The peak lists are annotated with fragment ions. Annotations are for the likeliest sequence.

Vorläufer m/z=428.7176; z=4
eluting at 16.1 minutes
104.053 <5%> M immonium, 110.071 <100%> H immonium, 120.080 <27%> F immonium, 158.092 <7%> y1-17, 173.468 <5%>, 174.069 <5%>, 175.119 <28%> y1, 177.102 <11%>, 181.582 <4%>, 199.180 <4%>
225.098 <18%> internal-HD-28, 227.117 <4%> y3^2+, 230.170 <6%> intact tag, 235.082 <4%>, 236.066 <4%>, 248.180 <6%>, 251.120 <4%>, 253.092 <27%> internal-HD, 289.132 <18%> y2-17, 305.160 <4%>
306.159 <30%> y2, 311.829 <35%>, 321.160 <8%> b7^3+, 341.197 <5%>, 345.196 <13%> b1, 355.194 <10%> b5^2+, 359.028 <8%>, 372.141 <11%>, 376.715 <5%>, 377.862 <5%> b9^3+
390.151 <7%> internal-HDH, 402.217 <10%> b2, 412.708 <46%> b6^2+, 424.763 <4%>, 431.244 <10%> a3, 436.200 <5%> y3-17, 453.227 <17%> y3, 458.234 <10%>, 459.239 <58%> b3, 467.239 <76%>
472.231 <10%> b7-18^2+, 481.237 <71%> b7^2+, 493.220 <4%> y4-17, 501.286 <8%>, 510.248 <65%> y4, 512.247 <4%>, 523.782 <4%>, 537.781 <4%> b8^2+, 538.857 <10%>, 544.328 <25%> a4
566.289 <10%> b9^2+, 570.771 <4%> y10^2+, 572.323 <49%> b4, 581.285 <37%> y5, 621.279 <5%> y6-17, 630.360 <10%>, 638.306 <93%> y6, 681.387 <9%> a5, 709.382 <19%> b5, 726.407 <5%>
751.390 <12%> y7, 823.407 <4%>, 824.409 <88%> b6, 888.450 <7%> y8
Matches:
* [+229.1629]-DGGLHDHLGAGFMR (99%)
Mods: a TMT 6/10/11-plex tag on the N-terminus
Monoisotopic mass: 1710.8463 Da
Precursor error: -2.9 ppm
Share of listed intensity explained: 79%
Bond coverage: 13 of 13
Species: Chaetomium thermophilum
Neutral mass: 1710.841 Da

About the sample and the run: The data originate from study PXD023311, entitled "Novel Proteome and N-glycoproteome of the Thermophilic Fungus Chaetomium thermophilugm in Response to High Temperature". Species of origin: Thermochaetoides thermophila. The sample: strain: CGMCC 3.17990; material: mycelium; medium: CCM medium; time: 3 days growth; temperature: 30, 50 and 55 °C mixed in one TMT set; fraction: 2. Proteins were proteolysed with trypsin. Setup: Q Exactive Plus, HCD.